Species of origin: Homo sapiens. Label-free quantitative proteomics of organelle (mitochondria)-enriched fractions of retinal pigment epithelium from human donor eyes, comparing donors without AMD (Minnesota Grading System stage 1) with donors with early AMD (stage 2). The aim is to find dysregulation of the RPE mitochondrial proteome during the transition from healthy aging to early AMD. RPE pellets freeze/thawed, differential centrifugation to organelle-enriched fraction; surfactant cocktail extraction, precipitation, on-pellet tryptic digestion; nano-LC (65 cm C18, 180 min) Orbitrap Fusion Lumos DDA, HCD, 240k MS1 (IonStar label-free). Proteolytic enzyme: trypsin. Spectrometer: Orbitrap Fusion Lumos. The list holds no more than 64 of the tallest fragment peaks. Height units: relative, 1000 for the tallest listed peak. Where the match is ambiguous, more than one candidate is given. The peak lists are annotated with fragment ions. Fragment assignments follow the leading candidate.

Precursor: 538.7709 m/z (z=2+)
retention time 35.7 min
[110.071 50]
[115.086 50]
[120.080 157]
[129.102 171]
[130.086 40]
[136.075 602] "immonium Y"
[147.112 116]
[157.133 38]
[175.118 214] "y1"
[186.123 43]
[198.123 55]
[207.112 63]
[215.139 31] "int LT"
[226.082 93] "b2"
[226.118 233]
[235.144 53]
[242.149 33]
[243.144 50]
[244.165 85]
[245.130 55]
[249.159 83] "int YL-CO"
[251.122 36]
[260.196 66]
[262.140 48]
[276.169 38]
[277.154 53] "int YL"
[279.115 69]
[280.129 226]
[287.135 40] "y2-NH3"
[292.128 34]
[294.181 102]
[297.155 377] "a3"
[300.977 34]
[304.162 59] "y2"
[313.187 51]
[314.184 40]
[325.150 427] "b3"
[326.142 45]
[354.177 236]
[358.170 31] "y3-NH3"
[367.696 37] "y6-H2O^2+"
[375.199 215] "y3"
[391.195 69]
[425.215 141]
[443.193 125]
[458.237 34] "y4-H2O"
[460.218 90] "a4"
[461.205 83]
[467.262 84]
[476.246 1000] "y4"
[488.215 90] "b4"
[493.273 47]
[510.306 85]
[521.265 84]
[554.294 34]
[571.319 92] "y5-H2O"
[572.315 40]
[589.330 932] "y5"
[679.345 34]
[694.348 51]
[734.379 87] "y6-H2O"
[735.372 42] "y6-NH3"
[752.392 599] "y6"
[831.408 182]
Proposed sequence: (pyro)-ENVYLTAER 0.75
Measured neutral mass: 1075.527 Da